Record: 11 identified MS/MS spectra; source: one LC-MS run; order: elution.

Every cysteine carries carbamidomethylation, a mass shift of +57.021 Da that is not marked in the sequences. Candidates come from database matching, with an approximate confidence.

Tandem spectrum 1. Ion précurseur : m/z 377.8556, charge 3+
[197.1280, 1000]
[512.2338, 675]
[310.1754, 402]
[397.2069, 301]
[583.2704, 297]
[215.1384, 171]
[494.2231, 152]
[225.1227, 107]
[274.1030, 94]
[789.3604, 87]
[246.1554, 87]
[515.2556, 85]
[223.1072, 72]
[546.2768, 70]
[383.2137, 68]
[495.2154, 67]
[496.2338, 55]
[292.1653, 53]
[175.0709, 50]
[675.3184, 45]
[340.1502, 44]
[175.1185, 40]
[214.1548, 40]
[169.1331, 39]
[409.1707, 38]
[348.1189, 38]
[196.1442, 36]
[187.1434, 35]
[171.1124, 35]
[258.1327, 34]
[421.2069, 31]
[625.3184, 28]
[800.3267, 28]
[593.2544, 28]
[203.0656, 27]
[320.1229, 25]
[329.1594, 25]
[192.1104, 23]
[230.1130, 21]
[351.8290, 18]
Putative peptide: TQINEYHAR
Assignment confidence: 90%
Ion assignments: 175.1185 (y1); 246.1554 (y2); 383.2137 (y3); 192.1104 (y3++); 546.2768 (y4); 675.3184 (y5); 789.3604 (y6); 230.1130 (b2); 329.1594 (y5-H2O++)

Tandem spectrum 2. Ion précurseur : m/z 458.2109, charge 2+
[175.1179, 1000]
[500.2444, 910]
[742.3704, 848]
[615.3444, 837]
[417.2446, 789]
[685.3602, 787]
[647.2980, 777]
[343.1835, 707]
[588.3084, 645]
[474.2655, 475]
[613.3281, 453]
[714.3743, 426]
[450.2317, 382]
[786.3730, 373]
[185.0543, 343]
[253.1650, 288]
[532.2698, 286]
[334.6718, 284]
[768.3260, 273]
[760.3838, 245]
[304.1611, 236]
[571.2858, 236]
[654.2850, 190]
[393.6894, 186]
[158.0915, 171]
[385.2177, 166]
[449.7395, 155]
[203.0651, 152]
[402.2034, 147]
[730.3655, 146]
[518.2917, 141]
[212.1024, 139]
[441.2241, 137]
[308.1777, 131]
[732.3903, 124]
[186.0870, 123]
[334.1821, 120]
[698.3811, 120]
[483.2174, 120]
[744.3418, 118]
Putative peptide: DDPNGIER
Assignment confidence: 99%
Ion assignments: 175.1179 (y1); 304.1611 (y2); 417.2446 (y3); 474.2655 (y4); 588.3084 (y5); 685.3602 (y6); 343.1835 (y6++); 158.0915 (y1-NH3); 571.2858 (y5-NH3); 334.1821 (y6-H2O++); 334.6718 (y6-NH3++); 203.0651 (a2)

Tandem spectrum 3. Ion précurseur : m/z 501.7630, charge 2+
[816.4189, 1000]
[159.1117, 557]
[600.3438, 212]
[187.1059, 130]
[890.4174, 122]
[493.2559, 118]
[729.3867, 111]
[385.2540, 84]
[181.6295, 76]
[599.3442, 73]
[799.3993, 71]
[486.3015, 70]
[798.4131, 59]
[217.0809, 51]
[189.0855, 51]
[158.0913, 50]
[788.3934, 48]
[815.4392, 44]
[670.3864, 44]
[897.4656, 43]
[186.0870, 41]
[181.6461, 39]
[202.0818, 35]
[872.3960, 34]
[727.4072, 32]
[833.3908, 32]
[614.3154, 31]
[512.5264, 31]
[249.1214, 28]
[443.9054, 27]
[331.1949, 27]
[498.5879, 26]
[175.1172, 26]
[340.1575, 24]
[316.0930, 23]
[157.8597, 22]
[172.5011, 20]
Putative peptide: SVSENTPIR
Assignment confidence: 99%
Ion assignments: 175.1172 (y1); 385.2540 (y3); 486.3015 (y4); 600.3438 (y5); 729.3867 (y6); 816.4189 (y7); 187.1059 (b2); 158.0913 (y1-NH3); 798.4131 (y7-H2O); 159.1117 (a2); 189.0855 (int. SE-CO); 217.0809 (int. SE)

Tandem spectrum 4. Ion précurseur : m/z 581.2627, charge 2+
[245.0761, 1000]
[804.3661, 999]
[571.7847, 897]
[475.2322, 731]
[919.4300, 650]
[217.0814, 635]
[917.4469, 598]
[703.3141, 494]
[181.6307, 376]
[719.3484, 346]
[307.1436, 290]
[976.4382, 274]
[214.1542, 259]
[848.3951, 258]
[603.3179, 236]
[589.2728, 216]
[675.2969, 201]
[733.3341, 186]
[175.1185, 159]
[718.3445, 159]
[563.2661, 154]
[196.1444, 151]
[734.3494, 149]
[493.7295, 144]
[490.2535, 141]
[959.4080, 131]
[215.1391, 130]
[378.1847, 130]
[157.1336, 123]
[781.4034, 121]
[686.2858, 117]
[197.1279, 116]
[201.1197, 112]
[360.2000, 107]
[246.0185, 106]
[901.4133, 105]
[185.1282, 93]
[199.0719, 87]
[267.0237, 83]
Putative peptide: DELTNNPACK
Assignment confidence: 99%
Ion assignments: 307.1436 (y2); 378.1847 (y3); 475.2322 (y4); 589.2728 (y5); 703.3141 (y6); 804.3661 (y7); 917.4469 (y8); 245.0761 (b2); 686.2858 (y6-NH3); 217.0814 (a2); 197.1279 (int. LT-H2O); 215.1391 (int. LT)

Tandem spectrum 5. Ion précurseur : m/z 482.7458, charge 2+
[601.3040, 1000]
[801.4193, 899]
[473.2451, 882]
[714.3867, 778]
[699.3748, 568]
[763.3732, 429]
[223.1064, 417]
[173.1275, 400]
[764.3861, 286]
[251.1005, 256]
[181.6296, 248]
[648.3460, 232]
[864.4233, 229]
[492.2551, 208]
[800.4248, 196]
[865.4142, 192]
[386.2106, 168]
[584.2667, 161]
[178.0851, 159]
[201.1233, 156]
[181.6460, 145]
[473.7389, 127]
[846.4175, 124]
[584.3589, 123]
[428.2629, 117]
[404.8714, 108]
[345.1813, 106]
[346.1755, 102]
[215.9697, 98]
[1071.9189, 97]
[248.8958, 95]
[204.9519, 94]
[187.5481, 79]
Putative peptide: YSIQSGGPR
Assignment confidence: 99%
Ion assignments: 386.2106 (y4); 473.2451 (y5); 601.3040 (y6); 714.3867 (y7); 801.4193 (y8); 251.1005 (b2); 346.1755 (b3-H2O); 223.1064 (a2); 473.7389 (p-H2O++); 173.1275 (int. SI-CO); 201.1233 (int. SI)

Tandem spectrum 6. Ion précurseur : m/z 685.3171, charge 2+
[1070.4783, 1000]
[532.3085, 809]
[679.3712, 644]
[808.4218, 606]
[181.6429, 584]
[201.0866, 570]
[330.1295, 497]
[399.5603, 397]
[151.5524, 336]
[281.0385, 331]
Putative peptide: EAVDM(+15.99)EFGTGAVK
Assignment confidence: 90%
Ion assignments: 532.3085 (y6); 679.3712 (y7); 808.4218 (y8); 1070.4783 (y10); 201.0866 (b2)

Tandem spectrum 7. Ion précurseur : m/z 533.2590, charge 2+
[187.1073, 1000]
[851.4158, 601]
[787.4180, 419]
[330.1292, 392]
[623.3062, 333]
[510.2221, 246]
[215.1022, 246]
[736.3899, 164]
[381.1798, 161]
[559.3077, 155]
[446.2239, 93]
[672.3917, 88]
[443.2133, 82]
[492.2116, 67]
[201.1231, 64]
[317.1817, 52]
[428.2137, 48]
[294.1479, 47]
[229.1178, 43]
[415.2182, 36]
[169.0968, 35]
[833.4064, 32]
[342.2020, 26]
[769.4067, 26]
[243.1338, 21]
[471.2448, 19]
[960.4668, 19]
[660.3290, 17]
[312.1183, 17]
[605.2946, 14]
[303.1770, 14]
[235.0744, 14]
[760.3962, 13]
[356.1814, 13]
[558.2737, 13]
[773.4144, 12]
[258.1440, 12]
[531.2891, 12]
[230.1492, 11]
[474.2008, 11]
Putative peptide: DVDLIESM(+15.99)K
Assignment confidence: 99%
Ion assignments: 294.1479 (y2); 381.1798 (y3); 510.2221 (y4); 623.3062 (y5); 736.3899 (y6); 851.4158 (y7); 215.1022 (b2); 330.1292 (b3); 443.2133 (b4); 230.1492 (y2-CH4SO); 317.1817 (y3-CH4SO); 446.2239 (y4-CH4SO); 492.2116 (y4-H2O); 559.3077 (y5-CH4SO); 605.2946 (y5-H2O); 672.3917 (y6-CH4SO); 787.4180 (y7-CH4SO); 833.4064 (y7-H2O); 312.1183 (b3-H2O); 187.1073 (a2); 415.2182 (a4); 201.1231 (int. DL-CO); 229.1178 (int. DL); 235.0744 (int. SM(+15.99)); 243.1338 (int. IE); 342.2020 (int. DLI); 471.2448 (int. DLIE)

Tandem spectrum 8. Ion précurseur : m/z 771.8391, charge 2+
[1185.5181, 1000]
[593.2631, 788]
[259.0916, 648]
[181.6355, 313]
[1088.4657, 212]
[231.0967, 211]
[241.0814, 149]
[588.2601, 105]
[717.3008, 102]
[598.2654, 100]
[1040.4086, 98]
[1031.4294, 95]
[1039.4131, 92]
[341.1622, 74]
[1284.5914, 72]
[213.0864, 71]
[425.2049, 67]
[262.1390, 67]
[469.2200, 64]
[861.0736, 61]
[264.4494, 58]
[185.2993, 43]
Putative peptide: EEVPGWQEYYDK
Assignment confidence: 99%
Ion assignments: 262.1390 (y2); 425.2049 (y3); 588.2601 (y4); 717.3008 (y5); 1031.4294 (y7); 1088.4657 (y8); 1185.5181 (y9); 593.2631 (y9++); 1284.5914 (y10); 259.0916 (b2); 241.0814 (b2-H2O); 231.0967 (a2); 341.1622 (int. PGW); 469.2200 (int. PGWQ)

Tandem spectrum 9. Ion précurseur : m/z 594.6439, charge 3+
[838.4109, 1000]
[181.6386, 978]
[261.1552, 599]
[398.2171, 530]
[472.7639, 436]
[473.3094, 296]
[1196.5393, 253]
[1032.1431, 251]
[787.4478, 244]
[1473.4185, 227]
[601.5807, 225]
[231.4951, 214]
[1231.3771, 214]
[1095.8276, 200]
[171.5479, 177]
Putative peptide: LFHPDLDPM(+15.99)NIIVNK
Assignment confidence: 90%
Ion assignments: 473.3094 (y4); 472.7639 (y8++); 261.1552 (b2); 398.2171 (b3); 838.4109 (b7); 1196.5393 (b10)

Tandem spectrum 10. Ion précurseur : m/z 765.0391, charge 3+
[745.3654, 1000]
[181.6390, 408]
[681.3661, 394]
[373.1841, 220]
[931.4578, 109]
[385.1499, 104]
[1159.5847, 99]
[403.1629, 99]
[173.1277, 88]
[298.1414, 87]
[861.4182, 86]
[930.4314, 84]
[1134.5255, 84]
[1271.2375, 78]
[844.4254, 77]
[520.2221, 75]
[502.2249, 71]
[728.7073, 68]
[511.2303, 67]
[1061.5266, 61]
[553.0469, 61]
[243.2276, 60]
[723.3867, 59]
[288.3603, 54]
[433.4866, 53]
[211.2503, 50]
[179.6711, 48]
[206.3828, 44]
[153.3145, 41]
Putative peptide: WDTVPM(+15.99)QFLVESVPQM(+15.99)TPR
Assignment confidence: 90%
Ion assignments: 745.3654 (y6); 373.1841 (y6++); 844.4254 (y7); 931.4578 (y8); 1159.5847 (y10); 403.1629 (b3); 502.2249 (b4); 1134.5255 (b9); 681.3661 (y6-CH4SO); 385.1499 (b3-H2O); 520.2221 (int. PM(+15.99)QF)

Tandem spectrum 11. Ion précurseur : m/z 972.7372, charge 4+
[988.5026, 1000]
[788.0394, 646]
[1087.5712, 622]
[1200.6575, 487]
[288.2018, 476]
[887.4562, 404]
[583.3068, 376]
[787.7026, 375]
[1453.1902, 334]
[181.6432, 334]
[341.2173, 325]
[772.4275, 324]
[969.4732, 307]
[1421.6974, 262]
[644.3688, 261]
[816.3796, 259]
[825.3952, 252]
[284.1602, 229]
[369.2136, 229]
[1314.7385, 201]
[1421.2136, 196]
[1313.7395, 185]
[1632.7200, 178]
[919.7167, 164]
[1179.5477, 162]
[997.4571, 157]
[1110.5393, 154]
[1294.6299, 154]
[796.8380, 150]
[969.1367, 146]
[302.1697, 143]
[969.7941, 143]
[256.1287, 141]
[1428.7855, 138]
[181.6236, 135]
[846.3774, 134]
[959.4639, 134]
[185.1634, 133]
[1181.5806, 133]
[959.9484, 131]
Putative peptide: VDPTGISTIVPM(+15.99)ASHVDQTEHDLDILVTDQGLADLR
Assignment confidence: 90%
Ion assignments: 288.2018 (y2); 644.3688 (y6); 772.4275 (y7); 887.4562 (y8); 988.5026 (y9); 1087.5712 (y10); 1200.6575 (y11); 1313.7395 (y12); 1453.1902 (y26++); 969.1367 (y26+++); 583.3068 (b6); 284.1602 (a3); 256.1287 (int. PTG); 302.1697 (int. IST); 369.2136 (int. PTGI); 969.4732 (y26+++ M+1); 1314.7385 (y12 M+1)

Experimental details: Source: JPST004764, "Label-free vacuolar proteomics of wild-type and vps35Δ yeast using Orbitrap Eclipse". The material is from Saccharomyces cerevisiae. Digest: trypsin. Spectra were recorded on Orbitrap Eclipse using HCD fragmentation.